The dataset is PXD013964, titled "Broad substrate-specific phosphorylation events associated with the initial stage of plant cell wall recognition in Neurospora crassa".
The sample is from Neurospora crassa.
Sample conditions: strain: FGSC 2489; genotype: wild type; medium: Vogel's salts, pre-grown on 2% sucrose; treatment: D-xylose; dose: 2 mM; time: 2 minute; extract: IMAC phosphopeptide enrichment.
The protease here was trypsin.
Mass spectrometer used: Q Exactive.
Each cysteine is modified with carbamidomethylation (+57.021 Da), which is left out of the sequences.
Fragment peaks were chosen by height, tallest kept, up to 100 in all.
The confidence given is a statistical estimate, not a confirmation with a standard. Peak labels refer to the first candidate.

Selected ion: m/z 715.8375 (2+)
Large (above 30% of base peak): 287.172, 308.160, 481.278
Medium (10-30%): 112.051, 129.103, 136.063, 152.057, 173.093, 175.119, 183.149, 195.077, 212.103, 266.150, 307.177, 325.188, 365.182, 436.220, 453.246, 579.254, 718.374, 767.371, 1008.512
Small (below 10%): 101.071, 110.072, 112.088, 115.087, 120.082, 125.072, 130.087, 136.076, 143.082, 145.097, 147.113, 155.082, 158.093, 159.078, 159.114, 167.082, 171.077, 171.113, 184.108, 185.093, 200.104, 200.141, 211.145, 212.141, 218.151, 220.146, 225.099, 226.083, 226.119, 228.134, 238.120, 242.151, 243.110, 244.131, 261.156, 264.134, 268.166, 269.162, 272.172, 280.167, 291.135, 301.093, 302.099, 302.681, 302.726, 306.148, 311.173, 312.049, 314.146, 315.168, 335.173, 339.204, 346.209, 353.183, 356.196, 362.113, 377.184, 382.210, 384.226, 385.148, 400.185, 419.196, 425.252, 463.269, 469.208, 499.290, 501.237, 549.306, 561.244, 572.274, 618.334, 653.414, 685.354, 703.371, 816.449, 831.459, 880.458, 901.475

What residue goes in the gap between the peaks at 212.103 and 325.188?
gap=113.085; residue=leucine or isoleucine (L/I); residue mass=113.084

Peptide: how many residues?
Length: 14 residues.

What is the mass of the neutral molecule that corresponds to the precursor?
1429.660 Da [(m/z − 1.00728) × 2].

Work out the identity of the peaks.
129.103 = y1-H2O; 130.087 = y1-NH3; 147.113 = y1; 171.113 = internal LG; 183.149 = internal PL-CO; 184.108 = a2; 195.077 = b2-NH3; 200.141 = y2-H2O; 211.145 = internal PL; 212.103 = b2; 218.151 = y2; 242.151 = internal LGA; 268.166 = internal PLG; 287.172 = y3-H3PO4; 307.177 = b3-H2O; 308.160 = b3-NH3; 325.188 = b3; 339.204 = internal PLGA; 356.196 = internal AIGN; 362.113 = internal PPS(+79.97); 365.182 = b4-NH3; 382.210 = b4; 384.226 = y4-H3PO4; 385.148 = y3; 400.185 = internal IGND; 425.252 = a5; 436.220 = b5-NH3; 453.246 = b5; 481.278 = y5-H3PO4; 549.306 = b6-NH3; 561.244 = y5-H2O; 579.254 = y5; 767.371 = y8-H3PO4; 880.458 = y9-H3PO4; 1008.512 = y11-H3PO4

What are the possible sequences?
NPLGAIGNDPPS(+79.97)AK (99%)

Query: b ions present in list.
b2, b3, b4 and b5.

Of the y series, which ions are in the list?
y1, y2, y3 and y5.

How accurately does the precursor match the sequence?
Theoretical m/z 715.8374; mass error +0.1 ppm.

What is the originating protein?
NOT2/NOT3/NOT5 C-terminal domain-containing protein (NCU11372, V5IQ17), residues 274 to 287.